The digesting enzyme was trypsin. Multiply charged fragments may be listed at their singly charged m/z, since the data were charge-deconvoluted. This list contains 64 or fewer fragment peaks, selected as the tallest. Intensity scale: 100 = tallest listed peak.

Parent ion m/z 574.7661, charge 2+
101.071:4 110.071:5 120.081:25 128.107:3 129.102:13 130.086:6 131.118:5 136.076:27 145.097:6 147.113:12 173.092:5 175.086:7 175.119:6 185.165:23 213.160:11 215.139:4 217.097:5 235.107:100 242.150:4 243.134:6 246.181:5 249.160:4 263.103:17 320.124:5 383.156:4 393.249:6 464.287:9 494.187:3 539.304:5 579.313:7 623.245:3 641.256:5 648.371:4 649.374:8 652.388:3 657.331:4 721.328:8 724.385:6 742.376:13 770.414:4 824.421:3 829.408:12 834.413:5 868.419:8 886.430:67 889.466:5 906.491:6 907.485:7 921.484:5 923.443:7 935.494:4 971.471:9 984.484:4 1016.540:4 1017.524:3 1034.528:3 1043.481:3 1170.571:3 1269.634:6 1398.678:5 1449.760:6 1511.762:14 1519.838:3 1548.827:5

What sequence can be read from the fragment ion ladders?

Since the precursor at m/z 574.7661 has charge 2+, its neutral mass is 1147.518 Da.

From the C-terminus, the y series, with water plus one proton (19.018) as its origin:
y1 147.113: +128.095 = K
y2 246.181: +99.068 = V
y3 393.249: +147.068 = F
y4 464.287: +71.038 = A
y5 579.313: +115.026 = D
y6 742.376: +163.063 = Y
y7 829.408: +87.032 = S
y8 886.430: +57.022 = G
The whole peptide (MH+) lies 262.09 above the last y ion, matching a gap that could be D + F, or M + M

b fragments, read from the N-terminus, starting with one proton (1.007):
b2 263.103: +262.096 = a gap that could be D + F, or M + M
b3 320.124: +57.021 = G

Partial sequence: (262.096 Da)GSYDAFVK.

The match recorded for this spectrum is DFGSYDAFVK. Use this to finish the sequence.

262.096 Da is DF, whose residues add up to 262.095.
Total: 1147.519 Da calculated, 1147.518 Da from the precursor.

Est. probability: 99%
Interpreted peaks:
- 235.107: a2+
- 886.430: y8+
- 136.076: Y immonium
- 120.081: F immonium
- 263.103: b2+
- 742.376: y6+
- 129.102: y1-H2O+
- 829.408: y7+
- 147.113: y1+
- 464.287: y4+
- 868.419: y8-H2O+
- 579.313: y5+
- 393.249: y3+
- 130.086: y1-NH3+
- 320.124: b3+
- 246.181: y2+